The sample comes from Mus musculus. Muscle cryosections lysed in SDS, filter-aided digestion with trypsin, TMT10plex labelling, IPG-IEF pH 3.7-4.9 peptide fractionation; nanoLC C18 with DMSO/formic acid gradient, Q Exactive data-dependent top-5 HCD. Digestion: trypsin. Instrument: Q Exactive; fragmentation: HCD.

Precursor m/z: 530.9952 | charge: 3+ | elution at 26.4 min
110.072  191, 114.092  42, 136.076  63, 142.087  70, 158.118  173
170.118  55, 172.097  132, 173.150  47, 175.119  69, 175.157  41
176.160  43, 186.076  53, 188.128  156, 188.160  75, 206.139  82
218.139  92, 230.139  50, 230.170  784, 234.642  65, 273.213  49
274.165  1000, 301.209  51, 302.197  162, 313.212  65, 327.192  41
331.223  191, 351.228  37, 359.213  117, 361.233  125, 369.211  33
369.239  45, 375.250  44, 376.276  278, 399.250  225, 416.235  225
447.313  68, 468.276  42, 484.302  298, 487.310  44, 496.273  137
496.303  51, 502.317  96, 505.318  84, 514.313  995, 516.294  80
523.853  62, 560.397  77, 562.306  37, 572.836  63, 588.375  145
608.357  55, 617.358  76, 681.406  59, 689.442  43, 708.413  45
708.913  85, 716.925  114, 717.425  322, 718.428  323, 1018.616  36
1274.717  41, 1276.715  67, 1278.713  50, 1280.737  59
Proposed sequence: [TMT6plex]-ADEK[TMT6plex]ELAK[TMT6plex] [strong]
Error: +2.6 ppm
Intensity explained: 23%
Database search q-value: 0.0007
From protein: Remodeling and spacing factor 1 (Rsf1, E9PWW9)
Residues: 286-293
Species: Mus musculus
Neutral mass: 1589.964 Da
Stretches of unproven order: none
Peaks accounted for:
| m/z | ion |
|---|---|
| 230.170 | tag ion |
| 273.213 | a1 |
| 301.209 | b1 |
| 376.276 | y1 |
| 416.235 | b2 |
| 447.313 | y2 |
| 516.294 | b5²⁺ |
| 523.853 | y5²⁺ |
| 560.397 | y3 |
| 572.836 | b6²⁺ |
| 588.375 | y6²⁺ |
| 608.357 | b7²⁺ |
| 689.442 | y4 |